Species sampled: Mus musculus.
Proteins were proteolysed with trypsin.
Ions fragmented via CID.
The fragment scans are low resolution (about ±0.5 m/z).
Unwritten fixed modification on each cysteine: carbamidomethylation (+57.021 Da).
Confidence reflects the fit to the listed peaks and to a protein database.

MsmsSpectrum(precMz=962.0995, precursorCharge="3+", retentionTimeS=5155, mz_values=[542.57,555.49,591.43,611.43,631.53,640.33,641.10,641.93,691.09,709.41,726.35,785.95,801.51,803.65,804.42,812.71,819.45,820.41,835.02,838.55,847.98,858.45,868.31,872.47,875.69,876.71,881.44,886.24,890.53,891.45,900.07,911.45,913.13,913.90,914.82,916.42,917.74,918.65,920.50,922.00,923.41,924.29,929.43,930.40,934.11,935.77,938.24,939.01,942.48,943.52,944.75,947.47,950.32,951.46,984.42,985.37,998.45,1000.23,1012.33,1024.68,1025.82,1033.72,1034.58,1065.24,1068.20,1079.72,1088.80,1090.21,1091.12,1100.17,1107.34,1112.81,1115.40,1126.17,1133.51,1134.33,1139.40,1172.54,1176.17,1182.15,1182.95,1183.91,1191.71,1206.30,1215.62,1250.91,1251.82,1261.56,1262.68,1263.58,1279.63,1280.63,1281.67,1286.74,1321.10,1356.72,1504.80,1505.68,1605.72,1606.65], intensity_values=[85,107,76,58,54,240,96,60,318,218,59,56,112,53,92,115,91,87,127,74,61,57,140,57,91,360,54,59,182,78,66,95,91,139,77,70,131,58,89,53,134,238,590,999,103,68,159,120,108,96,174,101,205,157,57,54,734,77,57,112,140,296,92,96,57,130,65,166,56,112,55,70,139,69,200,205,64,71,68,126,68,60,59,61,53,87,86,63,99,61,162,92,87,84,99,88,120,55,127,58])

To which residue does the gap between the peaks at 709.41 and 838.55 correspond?
The peaks are 129.14 apart, matching glutamate (E) with residue mass 129.04.

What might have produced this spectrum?
AELAM(ox)SSLAGWQNETPSGSLES(ph)PAQAR
Estimated confidence: 0.99

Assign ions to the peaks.
y6-H3PO4+ at 611.43, y12++ at 640.33, y13++ at 691.09, y6+ at 709.41, b8-H2O+ at 801.51, y15++ at 812.71, b8+ at 819.45, y7+ at 838.55, b9-H2O+ at 872.47, y16++ at 876.71, b9+ at 890.53, b9+ isotope at 891.45, y17-H3PO4++ at 920.50, b18++ at 924.29, prec-H3PO4+++ at 929.43, b10+ at 947.47, y19-H3PO4++ at 984.42, y19++ at 1033.72, b21-H2O++ at 1079.72, y20++ at 1090.21, b11+ or y21++ at 1133.51, y23++ at 1250.91, y12-NH3+ at 1262.68, y12-NH3+ isotope at 1263.58, y12+ at 1279.63, y12+ isotope at 1280.63, b14+ at 1504.80, b14+ isotope at 1505.68, b15+ at 1605.72, b15+ isotope at 1606.65

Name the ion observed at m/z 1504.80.
Peak m/z 1504.80 -> b14+: the first 14 residues (AELAMSSLAGWQNE), charge 1+.

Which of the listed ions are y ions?
y6, y7, y12, y13, y15, y16, y19, y20 and y23.